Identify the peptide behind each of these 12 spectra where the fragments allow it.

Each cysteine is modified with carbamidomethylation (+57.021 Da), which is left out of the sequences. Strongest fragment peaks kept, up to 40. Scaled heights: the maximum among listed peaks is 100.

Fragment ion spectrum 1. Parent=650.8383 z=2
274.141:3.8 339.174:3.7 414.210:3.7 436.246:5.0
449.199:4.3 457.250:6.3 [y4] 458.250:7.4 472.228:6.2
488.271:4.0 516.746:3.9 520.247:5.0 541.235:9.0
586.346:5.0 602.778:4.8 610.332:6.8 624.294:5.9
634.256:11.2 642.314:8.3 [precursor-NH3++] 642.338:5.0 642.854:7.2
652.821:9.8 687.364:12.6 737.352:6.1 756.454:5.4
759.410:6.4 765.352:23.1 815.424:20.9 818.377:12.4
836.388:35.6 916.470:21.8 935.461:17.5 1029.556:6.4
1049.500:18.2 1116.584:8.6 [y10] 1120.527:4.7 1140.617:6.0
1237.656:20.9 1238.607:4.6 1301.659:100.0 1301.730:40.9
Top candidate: PSM[Oxidation]VDGLKPGQR [about even]

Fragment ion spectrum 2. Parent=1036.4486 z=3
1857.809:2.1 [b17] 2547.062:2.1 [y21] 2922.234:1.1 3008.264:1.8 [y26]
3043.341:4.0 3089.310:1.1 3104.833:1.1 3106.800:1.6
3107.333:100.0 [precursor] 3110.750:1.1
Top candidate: VSM[Oxidation]GAVGEGFHNYHHAFPYDYSASEYR [about even]

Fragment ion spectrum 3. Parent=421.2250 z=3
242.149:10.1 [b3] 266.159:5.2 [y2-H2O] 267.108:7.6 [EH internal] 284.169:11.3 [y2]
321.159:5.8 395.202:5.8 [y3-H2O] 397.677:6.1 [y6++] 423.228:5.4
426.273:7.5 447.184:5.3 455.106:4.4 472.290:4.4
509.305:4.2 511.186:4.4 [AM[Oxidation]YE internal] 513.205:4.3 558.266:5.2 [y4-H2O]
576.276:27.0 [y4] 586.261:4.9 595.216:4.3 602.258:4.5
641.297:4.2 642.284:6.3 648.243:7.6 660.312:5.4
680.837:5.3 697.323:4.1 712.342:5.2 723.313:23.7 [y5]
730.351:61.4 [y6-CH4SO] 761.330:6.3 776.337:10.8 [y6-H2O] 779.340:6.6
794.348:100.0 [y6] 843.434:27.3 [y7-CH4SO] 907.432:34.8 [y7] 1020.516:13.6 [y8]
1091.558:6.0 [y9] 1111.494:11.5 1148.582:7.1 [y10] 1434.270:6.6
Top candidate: LGALIAM[Oxidation]YEHK [almost certain]
Modified residues: oxidation on M7 | Intensity explained: 75% | Bonds covered: 8 of 10 | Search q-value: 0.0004 | Species: Mus musculus | Order not shown by the fragments: Y8-E9, H10-K11

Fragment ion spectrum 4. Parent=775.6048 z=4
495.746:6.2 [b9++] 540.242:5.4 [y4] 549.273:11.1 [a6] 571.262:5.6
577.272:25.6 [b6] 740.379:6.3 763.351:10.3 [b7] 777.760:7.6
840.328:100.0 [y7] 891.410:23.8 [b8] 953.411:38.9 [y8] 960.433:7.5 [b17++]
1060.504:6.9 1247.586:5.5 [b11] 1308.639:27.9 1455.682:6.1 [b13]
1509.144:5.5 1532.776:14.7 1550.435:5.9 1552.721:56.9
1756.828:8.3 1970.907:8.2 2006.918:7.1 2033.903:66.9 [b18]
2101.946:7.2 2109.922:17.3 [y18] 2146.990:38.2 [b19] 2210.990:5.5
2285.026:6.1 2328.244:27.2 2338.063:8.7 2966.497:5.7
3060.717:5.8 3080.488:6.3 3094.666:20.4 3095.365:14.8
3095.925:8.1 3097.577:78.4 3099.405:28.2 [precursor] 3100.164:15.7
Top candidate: GHEGPVWQVAWAHPM[Oxidation]YGNILAS[Dehydrated]CSYDR [less likely]

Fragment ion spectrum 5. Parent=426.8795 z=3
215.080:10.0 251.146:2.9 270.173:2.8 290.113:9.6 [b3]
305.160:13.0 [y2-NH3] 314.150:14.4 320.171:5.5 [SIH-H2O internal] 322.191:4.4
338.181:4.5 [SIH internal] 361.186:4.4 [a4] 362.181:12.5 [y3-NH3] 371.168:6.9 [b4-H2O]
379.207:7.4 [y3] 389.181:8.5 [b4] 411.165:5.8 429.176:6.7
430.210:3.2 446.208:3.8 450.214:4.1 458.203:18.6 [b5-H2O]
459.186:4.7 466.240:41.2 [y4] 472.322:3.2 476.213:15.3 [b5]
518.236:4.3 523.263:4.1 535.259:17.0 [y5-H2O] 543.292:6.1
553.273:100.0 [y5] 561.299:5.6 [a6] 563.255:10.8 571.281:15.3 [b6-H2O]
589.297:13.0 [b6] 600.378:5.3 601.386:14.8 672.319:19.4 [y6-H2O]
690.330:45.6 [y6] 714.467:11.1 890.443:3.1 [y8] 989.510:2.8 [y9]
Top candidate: GS[Dehydrated]YVSIHSSGFR [highly likely]
Modified residues: dehydration on S2 | Intensity explained: 75% | Bonds covered: 7 of 11 | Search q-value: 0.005 | Order not shown by the fragments: G1-Y3, G10-R12

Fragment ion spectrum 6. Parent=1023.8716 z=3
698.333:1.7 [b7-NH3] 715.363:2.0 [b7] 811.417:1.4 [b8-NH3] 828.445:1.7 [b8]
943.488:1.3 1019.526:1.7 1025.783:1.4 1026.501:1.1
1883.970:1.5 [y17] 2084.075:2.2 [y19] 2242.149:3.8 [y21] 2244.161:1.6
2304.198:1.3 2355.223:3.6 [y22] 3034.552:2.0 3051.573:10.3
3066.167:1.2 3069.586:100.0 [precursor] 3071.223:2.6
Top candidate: QSTLDGLLSASLPVWLENHSAVTVVM[Oxidation]ASK [about even]

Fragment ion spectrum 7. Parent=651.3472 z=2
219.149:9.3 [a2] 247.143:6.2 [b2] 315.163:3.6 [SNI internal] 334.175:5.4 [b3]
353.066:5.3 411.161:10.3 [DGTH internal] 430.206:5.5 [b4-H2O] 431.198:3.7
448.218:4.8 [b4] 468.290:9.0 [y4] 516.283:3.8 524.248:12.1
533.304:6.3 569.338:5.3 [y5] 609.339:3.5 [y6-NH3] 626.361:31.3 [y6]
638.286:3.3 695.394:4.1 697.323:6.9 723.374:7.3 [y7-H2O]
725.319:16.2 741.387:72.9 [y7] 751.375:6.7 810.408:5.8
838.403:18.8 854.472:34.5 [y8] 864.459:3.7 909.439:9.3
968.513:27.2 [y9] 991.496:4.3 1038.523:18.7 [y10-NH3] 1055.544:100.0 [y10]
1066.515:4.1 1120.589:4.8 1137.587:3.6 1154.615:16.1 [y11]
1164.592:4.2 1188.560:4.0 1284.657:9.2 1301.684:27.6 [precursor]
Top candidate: FVSNIDGTHIAK [almost certain]
Modified residues: none | Intensity explained: 74% | Bonds covered: 8 of 11 | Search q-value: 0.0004 | Order not shown by the fragments: H9-K12

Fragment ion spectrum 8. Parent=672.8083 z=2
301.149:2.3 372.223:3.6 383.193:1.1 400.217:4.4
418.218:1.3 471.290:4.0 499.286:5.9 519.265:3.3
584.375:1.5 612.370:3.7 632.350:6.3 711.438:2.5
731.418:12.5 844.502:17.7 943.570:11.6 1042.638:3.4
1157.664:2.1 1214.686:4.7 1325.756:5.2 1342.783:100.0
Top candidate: PFYCLYYYR [about even]

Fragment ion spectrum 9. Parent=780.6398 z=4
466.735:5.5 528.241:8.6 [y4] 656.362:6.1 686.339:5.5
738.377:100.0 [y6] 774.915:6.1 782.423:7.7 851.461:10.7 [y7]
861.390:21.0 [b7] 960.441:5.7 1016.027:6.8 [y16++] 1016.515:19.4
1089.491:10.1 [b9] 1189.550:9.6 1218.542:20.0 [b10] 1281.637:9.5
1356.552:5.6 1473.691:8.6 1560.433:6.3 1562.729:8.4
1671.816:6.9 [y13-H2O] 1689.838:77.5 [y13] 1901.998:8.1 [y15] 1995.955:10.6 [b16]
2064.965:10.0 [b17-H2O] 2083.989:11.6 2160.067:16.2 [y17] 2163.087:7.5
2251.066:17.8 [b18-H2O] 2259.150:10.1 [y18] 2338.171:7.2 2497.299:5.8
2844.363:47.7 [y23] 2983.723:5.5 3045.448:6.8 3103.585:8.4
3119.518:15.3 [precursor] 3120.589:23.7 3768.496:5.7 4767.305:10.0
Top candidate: FKPDCVNVEEVLPHW[Dioxidation]LSWLPLHEDK [less likely] / FKPDCVNVEEVLPHWLSW[Dioxidation]LPLHEDK [less likely]

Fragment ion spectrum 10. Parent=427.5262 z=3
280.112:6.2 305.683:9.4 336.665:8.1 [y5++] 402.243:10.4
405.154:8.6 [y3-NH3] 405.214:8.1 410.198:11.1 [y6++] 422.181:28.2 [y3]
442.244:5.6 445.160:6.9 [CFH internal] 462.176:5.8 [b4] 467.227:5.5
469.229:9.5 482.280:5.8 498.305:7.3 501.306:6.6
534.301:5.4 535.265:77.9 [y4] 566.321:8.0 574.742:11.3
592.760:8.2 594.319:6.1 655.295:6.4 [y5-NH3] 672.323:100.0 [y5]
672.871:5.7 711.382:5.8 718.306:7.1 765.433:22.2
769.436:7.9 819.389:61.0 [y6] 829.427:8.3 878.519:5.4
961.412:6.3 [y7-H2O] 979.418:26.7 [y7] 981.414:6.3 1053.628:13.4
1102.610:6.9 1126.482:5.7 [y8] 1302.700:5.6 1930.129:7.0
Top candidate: PGFCFHLCSR [almost certain]
Modified residues: only the fixed ones | Intensity explained: 62% | Bonds covered: 6 of 9 | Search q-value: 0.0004 | Species: Mus musculus | Order not shown by the fragments: P1-G2, C8-R10

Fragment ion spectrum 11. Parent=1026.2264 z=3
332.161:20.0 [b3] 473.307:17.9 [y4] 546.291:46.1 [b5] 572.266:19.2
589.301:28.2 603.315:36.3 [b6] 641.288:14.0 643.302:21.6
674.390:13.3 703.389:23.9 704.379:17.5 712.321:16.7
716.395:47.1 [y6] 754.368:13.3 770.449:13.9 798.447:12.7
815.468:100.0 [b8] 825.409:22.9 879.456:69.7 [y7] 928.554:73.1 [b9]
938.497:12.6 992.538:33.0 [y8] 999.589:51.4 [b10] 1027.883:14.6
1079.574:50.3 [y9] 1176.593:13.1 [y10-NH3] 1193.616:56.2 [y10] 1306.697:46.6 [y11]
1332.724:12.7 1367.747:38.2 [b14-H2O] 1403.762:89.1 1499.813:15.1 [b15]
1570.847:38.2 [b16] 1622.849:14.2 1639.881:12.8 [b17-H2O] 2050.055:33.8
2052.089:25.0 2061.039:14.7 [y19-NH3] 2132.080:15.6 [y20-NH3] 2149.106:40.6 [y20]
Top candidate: LAM[Oxidation]LTGVLLAN[Deamidated]GTLNASILNSLYNENLVK [more likely than not] / LAM[Oxidation]LTGVLLANGTLN[Deamidated]ASILNSLYNENLVK [less likely]
Species: Mus musculus

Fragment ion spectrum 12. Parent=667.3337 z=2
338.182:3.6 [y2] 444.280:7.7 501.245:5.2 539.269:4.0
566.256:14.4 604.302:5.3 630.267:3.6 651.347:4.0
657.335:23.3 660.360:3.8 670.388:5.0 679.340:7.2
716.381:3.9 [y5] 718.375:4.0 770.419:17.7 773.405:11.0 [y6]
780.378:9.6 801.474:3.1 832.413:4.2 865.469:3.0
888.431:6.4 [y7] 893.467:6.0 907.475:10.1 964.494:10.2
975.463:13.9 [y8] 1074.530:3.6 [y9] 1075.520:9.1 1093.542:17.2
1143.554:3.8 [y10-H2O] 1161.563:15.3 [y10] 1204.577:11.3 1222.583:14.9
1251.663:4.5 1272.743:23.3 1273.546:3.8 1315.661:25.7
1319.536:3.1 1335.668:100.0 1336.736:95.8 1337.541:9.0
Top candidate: TASVSDGLQHYR [highly likely]
Modified residues: none | Intensity explained: 12% | Bonds covered: 7 of 11 | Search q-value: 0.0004 | Species: Mus musculus | Order not shown by the fragments: T1-A2, L8-H10, Y11-R12

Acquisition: Organism(s): Mus musculus. The study examines the role of Lima1 in mouse embryos and pluripotent stem cells, including its control by the naive pluripotency circuit and its function in membrane blebbing and mitochondrial energetics. This proteomics dataset identifies potential Lima1 interactors by proximity-dependent biotinylation followed by enrichment of biotinylated peptides. The enzyme used for digestion was trypsin. MS/MS acquired on timsTOF Pro. Where isotope peaks gave a fragment's charge, it was converted to its singly charged m/z.